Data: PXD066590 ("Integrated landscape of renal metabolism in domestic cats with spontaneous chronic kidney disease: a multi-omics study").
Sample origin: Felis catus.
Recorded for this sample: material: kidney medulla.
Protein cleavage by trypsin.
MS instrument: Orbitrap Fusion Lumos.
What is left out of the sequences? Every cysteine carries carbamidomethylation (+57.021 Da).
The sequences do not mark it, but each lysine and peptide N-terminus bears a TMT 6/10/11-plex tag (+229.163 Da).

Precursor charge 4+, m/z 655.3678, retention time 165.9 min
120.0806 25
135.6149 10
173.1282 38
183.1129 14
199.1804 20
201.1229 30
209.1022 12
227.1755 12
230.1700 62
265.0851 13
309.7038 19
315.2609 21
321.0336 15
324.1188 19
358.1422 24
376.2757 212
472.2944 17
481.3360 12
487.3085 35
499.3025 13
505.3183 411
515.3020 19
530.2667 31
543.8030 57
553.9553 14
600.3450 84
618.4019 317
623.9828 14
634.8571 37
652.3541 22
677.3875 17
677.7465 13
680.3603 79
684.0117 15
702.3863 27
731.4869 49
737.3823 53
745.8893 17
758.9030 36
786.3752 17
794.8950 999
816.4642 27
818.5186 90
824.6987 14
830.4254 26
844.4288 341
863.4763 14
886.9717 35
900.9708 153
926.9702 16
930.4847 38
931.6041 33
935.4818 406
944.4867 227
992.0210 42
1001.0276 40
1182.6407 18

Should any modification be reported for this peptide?
No reportable modification.

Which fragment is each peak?
173.1282 (LS-CO internal) | 183.1129 (LS-H2O internal) | 199.1804 (LL-CO internal) | 201.1229 (LS internal) | 227.1755 (LL internal) | 230.1700 (tag ion) | 309.7038 (y3++) | 315.2609 (a1+) | 376.2757 (y1+) | 472.2944 (b2+) | 487.3085 (y2-H2O+) | 505.3183 (y2+) | 543.8030 (b7++) | 600.3450 (b8++) | 618.4019 (y3+) | 680.3603 (b9++) | 702.3863 (b4+) | 731.4869 (y4+) | 737.3823 (b10++) | 786.3752 (b11-NH3++) | 794.8950 (b11++) | 818.5186 (y5+) | 844.4288 (b12++) | 900.9708 (b13++) | 931.6041 (y6+) | 935.4818 (b14-H2O++) | 944.4867 (b14++) | 992.0210 (b15-H2O++) | 1001.0276 (b15++)

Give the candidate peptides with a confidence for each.
IETELRDICNDVLSLLEK
Match probability: 99%
Alternatives: n/a

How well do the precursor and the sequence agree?
Computed m/z 655.3673, giving +0.7 ppm error.

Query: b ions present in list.
b2, b4, b7, b8, b9, b10, b11, b12, b13, b14 and b15.